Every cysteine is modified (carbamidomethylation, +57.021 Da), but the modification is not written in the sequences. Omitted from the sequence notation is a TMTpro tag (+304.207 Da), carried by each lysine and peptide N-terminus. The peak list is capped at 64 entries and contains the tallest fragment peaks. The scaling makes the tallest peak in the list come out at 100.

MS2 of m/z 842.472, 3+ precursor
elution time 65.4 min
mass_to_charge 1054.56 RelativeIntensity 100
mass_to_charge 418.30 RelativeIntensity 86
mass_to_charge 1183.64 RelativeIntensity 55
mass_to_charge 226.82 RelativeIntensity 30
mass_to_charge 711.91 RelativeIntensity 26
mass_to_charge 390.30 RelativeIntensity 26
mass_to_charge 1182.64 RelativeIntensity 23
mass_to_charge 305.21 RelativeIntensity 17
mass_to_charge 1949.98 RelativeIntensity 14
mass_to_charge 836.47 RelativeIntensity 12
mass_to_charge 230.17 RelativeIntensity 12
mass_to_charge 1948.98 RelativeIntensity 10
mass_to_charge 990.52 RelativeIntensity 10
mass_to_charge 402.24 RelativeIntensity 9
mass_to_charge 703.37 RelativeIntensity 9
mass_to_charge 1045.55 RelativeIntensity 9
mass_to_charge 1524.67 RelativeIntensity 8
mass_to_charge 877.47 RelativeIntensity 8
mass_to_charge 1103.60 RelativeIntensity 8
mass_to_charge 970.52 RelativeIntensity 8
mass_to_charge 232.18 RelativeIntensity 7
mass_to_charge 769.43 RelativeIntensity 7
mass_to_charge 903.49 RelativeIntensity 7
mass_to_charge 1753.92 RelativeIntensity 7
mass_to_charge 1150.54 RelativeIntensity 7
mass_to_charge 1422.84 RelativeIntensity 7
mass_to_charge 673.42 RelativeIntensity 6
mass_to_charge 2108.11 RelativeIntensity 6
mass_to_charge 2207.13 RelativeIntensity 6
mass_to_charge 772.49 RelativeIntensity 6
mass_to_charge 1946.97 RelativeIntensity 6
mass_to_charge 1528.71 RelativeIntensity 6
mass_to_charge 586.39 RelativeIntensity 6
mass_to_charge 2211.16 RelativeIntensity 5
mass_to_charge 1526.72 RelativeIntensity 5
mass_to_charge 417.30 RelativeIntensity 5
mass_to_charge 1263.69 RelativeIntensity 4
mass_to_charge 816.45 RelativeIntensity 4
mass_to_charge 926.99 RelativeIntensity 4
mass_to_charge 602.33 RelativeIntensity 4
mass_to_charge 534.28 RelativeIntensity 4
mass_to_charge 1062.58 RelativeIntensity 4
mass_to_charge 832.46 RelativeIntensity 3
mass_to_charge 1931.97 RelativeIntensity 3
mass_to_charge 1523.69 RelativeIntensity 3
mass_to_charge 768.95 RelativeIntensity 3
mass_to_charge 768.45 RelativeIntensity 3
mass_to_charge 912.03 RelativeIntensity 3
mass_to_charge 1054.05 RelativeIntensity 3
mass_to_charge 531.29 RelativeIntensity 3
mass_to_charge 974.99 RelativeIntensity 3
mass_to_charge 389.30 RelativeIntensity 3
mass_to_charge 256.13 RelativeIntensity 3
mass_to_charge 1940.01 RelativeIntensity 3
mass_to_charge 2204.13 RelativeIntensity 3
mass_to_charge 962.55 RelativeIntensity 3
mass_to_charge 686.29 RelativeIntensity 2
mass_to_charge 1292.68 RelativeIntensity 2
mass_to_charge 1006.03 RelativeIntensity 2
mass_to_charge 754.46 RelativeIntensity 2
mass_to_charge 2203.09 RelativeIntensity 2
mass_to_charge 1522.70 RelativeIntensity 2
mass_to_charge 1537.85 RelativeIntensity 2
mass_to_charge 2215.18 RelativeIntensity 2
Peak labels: 402.24: y3; 531.29: y4; 602.33: y5; 703.37: y6; 816.45: y7; 903.49: y8; 990.52: y9; 1422.84: y10; 711.91: y10^2; 1537.85: y11; 769.43: y11^2; 1753.92: y13; 877.47: y13^2; 926.99: y14^2; 1940.01: y15; 970.52: y15^2; 1006.03: y16^2; 2108.11: y17; 1054.56: y17^2; 418.30: b1; 586.39: b3; 673.42: b4; 772.49: b5; 1103.60: b8; 768.45: b9^2; 912.03: b12^2; 962.55: b13^2; 1062.58: b15^2; 1045.55: y17-18^2; 390.30: a1; 836.47: precursor-18^3; 256.13: PAS internal; 305.21: cleaved tag; 768.95: b9^2 M+1
Sequence: LPASVSEDKSSLTAENLR
Certainty: 0.99
PTMs: only the fixed ones | Calculated mass: 2524.3994 Da | Cleavages seen: 14 of 17 | Neutral mass: 2524.394 Da | Order not shown by the fragments: S6-E7, N16-R18

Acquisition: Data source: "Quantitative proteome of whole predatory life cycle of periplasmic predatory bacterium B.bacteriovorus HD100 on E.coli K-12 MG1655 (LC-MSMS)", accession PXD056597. The sample material stems from Bdellovibrio bacteriovorus HD100. Sample details: strain: HD100 and K-12 MG1655; material: cell pellet; genotype: wild type; medium: Ca/HEPES buffer. The sample was digested using trypsin. Spectrometer: Orbitrap Fusion Lumos.